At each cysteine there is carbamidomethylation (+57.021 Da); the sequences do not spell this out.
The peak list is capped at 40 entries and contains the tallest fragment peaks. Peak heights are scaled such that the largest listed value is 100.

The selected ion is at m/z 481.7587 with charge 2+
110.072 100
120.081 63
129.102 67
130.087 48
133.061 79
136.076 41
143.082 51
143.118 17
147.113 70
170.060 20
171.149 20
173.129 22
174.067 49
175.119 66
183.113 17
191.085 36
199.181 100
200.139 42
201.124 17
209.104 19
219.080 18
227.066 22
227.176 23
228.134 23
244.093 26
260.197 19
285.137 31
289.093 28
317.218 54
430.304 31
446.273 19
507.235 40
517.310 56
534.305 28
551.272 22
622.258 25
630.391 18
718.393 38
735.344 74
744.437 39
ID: SMNIAALSR
Assignment confidence: confident, 99%
Molecular formula: C39H71N13O13S
Calculated mass: 961.5015 Da
Mass error: +1.4 ppm
Intensity explained: 16%
Backbone bonds with an ion: 5 of 8
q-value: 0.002
Cleavage: one end was not made by the enzyme
Fragment assignments:
110.072 100 n/a
120.081 63 n/a
129.102 67 n/a
130.087 48 n/a
133.061 79 n/a
136.076 41 n/a
143.082 51 n/a
143.118 17 n/a
147.113 70 n/a
170.060 20 n/a
171.149 20 n/a
173.129 22 n/a
174.067 49 n/a
175.119 66 y(1)+
183.113 17 n/a
191.085 36 a(2)+
199.181 100 n/a
200.139 42 n/a
201.124 17 n/a
209.104 19 n/a
219.080 18 b(2)+
227.066 22 n/a
227.176 23 n/a
228.134 23 n/a
244.093 26 n/a
260.197 19 n/a
285.137 31 n/a
289.093 28 n/a
317.218 54 n/a
430.304 31 n/a
446.273 19 y(4)+
507.235 40 n/a
517.310 56 y(5)+
534.305 28 n/a
551.272 22 n/a
622.258 25 n/a
630.391 18 y(6)+
718.393 38 n/a
735.344 74 n/a
744.437 39 y(7)+

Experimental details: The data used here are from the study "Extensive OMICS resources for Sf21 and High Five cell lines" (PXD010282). The study's record names Spodoptera frugiperda and Trichoplusia ni. Sample conditions: strain: Sf21; material: cells; extract: tryptic peptides, high pH reversed-phase prefractionated; method: MaxQuant Andromeda peak list, HCD FTMS. The peptides result from digestion with trypsin. Processing: isotope clusters collapsed and converted to charge 1; other peaks left as measured.